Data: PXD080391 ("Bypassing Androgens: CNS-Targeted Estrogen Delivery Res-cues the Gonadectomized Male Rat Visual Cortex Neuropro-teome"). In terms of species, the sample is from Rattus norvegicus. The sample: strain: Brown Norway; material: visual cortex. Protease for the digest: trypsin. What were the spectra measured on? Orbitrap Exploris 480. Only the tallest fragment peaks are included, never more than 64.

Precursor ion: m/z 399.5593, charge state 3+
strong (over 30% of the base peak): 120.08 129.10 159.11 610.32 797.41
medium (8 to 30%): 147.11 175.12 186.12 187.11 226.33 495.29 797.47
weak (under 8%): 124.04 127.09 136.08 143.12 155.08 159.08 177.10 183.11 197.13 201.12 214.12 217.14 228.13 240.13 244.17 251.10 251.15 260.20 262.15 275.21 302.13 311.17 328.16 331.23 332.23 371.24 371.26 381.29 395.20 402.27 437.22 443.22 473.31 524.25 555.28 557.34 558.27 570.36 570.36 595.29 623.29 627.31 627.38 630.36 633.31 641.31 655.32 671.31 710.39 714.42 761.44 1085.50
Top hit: AKGPESGPAAALK
Confidence in the match: 0.90
Runners-up: none in contention
Modified residues: none
Formula: C52H89N15O17
Calculated mass: 1195.6561 Da
Explained intensity: 24%
Peak assignments: 147.11 = y(1), 260.20 = y(2), 331.23 = y(3), 402.27 = y(4), 473.31 = y(5), 570.36 = y(6), 627.38 = y(7), 714.42 = y(8), 627.31 = b(7), 129.10 = y(1)-H2O, 183.11 = b(2)-NH3, 240.13 = b(3)-NH3, 120.08 = b(3)-H2O^2+